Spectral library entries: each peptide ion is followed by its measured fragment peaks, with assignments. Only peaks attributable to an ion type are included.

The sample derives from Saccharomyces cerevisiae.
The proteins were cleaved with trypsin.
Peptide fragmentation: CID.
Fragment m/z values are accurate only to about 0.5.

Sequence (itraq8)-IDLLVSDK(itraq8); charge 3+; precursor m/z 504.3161
m=858.63 h=7 "b5"; m=759.57 h=24 "b4"; m=654.39 h=5 "y3 isotope"; m=653.26 h=40 "y3"; m=646.32 h=3 "b3"
m=635.24 h=5 "y3-18"; m=566.25 h=20 "y2"; m=530.79 h=8 "b7^2"; m=521.75 h=7 "b7-18^2"; m=498.18 h=6 "parent-18^3"
m=473.28 h=45 "b6^2"; m=452.22 h=2 "y1 isotope"; m=451.23 h=19 "y1"; m=429.81 h=100 "b5^2"; m=380.19 h=13 "b4^2"
m=376.75 h=16 "y4^2"; m=367.58 h=2 "y4-18^2"; m=327.14 h=12 "y3^2"
Reliability: 99%

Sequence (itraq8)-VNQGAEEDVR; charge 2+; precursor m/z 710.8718
m=1246.52 h=4 "b9"; m=1147.52 h=100 "b8"; m=1032.62 h=8 "b7"; m=1017.37 h=7 "y9"; m=903.36 h=9 "y8"
m=775.52 h=3 "b5 isotope"; m=774.51 h=8 "b5"; m=646.18 h=3 "b3"; m=518.23 h=10 "y4 or b2"; m=404.16 h=9 "b1"
m=389.23 h=3 "y3"; m=274.14 h=51 "y2"
Reliability: 99%

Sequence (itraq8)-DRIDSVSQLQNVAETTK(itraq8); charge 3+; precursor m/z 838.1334
m=1446.72 h=12 "b10"; m=1318.76 h=14 "b9"; m=1067.62 h=14 "y7 isotope"; m=1066.45 h=22 "y7"; m=1047.12 h=13 "y16^2"
m=1031.55 h=21 "b16^2"; m=990.41 h=12 "b6"; m=981.08 h=71 "b15^2"; m=972.01 h=25 "b15-18^2"; m=952.46 h=17 "y6"
m=930.33 h=82 "b14^2"; m=865.77 h=65 "b13^2"; m=854.30 h=23 "y5 isotope"; m=853.31 h=76 "y5"; m=830.42 h=16 "b12^2"
m=804.41 h=15 "b4"; m=780.95 h=100 "b11^2"; m=772.02 h=12 "b11-18^2"; m=764.18 h=8 "y4-18"; m=723.80 h=48 "b10^2"
m=709.35 h=9 "y10-18^2"; m=659.97 h=17 "b9^2"; m=653.38 h=50 "y3"; m=594.25 h=7 "b8-18^2"; m=552.23 h=41 "y2"
m=451.13 h=30 "y1"; m=402.61 h=22 "b4^2"
Reliability: 99%

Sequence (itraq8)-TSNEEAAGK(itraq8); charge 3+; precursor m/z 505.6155
m=865.35 h=3 "b5"; m=580.35 h=2 "y3 isotope"; m=579.23 h=12 "y3"; m=532.84 h=23 "b8^2"; m=495.44 h=14 "b7-18^2"
m=490.40 h=2 "y2-18"; m=468.76 h=100 "b6^2"; m=459.84 h=9 "b6-18^2"; m=452.29 h=1 "y1 isotope"; m=451.17 h=15 "y1"
m=433.28 h=10 "b5^2 or y1-18"; m=325.61 h=4 "y4^2"
Reliability: 99%